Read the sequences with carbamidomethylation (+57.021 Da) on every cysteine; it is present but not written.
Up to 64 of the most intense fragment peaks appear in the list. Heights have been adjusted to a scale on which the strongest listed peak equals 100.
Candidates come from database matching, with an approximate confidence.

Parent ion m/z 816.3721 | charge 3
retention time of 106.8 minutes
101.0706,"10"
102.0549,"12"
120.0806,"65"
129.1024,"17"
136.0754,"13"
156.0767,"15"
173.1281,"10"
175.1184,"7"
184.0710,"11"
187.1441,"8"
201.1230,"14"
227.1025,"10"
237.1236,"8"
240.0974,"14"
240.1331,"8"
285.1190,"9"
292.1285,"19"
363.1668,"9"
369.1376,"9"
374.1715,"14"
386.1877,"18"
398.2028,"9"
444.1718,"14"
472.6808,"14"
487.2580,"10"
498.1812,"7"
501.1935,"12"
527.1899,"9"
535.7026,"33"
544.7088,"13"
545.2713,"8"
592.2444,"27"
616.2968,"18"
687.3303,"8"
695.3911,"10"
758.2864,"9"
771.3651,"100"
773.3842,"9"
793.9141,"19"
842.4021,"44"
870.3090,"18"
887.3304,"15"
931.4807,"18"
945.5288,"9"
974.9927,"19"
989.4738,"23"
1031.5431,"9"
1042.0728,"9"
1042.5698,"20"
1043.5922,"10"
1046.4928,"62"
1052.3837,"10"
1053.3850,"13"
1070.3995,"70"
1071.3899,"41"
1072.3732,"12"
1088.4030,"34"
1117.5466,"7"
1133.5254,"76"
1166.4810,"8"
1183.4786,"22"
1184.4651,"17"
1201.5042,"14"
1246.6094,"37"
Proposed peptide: QQEEENEGGSILSGFAPEFLEH 99%
Molecular formula: C106H155N27O40; Bond coverage: 12 of 21
Peak annotations: 101.0706 -> a1 | 102.0549 -> Imm-E | 120.0806 -> Imm-F | 156.0767 -> y1 | 173.1281 -> SI-CO internal | 201.1230 -> SI internal | 227.1025 -> PE internal | 240.0974 -> b2-NH3 | 285.1190 -> y2 | 292.1285 -> SGF internal | 363.1668 -> SGFA internal | 369.1376 -> b3-NH3 | 374.1715 -> PEF internal | 386.1877 -> y6²⁺ | 398.2028 -> y3 | 487.2580 -> PEFL internal | 498.1812 -> b4-NH3 | 545.2713 -> y4 | 616.2968 -> PEFLE internal | 771.3651 -> y6 | 842.4021 -> y7 | 870.3090 -> b7-NH3 | 887.3304 -> b7 | 989.4738 -> y8 | 1046.4928 -> y9 | 1070.3995 -> b10-H2O | 1071.3899 -> b10-NH3 | 1088.4030 -> b10 | 1133.5254 -> y10 | 1183.4786 -> b11-H2O | 1184.4651 -> b11-NH3 | 1201.5042 -> b11 | 1246.6094 -> y11

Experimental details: enzyme=trypsin. Spectra from Orbitrap Exploris 480, fragmentation method HCD.